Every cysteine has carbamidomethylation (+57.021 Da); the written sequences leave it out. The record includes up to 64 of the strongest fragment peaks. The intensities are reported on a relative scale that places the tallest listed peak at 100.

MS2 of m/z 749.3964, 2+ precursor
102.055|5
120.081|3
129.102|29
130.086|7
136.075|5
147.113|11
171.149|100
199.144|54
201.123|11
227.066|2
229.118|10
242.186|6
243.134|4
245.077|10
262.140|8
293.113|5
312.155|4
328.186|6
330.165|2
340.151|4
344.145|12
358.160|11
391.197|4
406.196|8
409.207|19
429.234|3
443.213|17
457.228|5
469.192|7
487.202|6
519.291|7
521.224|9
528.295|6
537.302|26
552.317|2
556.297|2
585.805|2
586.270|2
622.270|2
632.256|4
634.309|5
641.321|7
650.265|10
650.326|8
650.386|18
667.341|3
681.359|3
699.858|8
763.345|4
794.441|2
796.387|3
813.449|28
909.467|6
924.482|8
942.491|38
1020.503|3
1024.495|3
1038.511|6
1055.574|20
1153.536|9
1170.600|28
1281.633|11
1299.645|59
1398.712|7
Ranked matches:
1) VVEDIEYLKFDK (99%)
Modified residues: none; Theoretical neutral mass: 1496.7763 Da; Precursor mass error: +1.3 ppm; Matched intensity: 89%; Bond coverage: 11 of 11; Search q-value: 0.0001; Observed mass: 1496.778 Da; Order taken from the database: none
Fragment annotation:
171.15 a2
1299.65 y10
199.14 b2
942.49 y7
129.10 y1-H2O
813.45 y6
1170.60 y9
537.30 y4
1055.57 y8
409.21 y3
650.39 y5
443.21 b4
344.15 internal VED
147.11 y1
1281.63 y10-H2O
201.12 internal VE-CO
358.16 internal EDI
245.08 internal ED
229.12 internal VE
521.22 internal DIEY
262.14 y2
650.33 y10++
406.20 internal IEY
924.48 y7-H2O
699.86 y11++
641.32 y10-H2O++
1398.71 y11
130.09 y1-NH3
519.29 y4-H2O
328.19 b3
242.19 internal LK
487.20 internal EDIE
528.30 y8++
293.11 internal EY
102.06 Imm-E
457.23 internal VEDI
136.08 Imm-Y
340.15 internal EDI-H2O
391.20 y3-H2O
243.13 internal IE
120.08 Imm-F
552.32 internal YLKF
585.81 y9++
556.30 b5
227.07 internal ED-H2O

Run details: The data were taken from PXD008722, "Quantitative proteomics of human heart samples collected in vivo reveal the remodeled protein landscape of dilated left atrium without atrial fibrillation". Derived from Homo sapiens. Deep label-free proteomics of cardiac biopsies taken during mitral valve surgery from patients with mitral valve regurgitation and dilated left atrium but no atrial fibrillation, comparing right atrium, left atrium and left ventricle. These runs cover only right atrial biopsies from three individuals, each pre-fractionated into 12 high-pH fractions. Conditions of this sample: material: right atrium biopsy; clinical group: mitral valve regurgitation; fraction: 2. Digestion protease: trypsin. Acquisition details: instrument Q Exactive, fragmentation HCD.